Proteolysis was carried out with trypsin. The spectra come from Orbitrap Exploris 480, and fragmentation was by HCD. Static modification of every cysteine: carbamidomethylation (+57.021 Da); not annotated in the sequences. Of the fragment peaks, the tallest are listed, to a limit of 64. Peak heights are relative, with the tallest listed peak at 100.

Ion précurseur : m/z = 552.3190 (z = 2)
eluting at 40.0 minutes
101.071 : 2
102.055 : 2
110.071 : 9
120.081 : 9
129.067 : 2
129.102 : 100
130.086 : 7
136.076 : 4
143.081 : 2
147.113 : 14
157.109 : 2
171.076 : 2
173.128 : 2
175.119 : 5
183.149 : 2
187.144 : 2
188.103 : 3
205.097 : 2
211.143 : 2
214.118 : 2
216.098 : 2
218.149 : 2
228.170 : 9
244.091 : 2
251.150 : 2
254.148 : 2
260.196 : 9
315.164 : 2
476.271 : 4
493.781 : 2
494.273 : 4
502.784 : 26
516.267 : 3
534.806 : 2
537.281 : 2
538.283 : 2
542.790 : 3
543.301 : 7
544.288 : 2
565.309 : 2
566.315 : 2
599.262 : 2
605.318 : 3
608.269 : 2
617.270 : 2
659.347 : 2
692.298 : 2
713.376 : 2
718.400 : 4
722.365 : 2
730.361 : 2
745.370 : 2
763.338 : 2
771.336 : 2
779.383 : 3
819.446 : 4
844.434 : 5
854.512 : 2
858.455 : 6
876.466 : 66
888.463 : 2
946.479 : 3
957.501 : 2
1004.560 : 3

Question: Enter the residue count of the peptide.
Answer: 10 amino acid residues.

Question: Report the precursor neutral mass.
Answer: It comes to 1102.623 Da, via (m/z − 1.00728) × 2.

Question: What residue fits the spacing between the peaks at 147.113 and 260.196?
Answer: Gap 113.083: leucine or isoleucine (L/I), residue mass 113.084.

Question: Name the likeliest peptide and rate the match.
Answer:
1. VKGTLESELK [near certain]

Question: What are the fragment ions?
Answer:
- imm E, 102.055
- y1-H2O, 129.102
- y1-NH3, 130.086
- y1, 147.113
- b2-NH3, 211.143
- b2, 228.170
- y2, 260.196
- y4, 476.271
- y9-H2O^2, 493.781
- y9-NH3^2, 494.273
- y9^2, 502.784
- y5, 605.318
- y6, 718.400
- y7, 819.446
- b8, 844.434
- y8-H2O, 858.455
- y8, 876.466
- y9, 1004.560

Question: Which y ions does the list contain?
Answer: y1, y2, y4, y5, y6, y7, y8 and y9.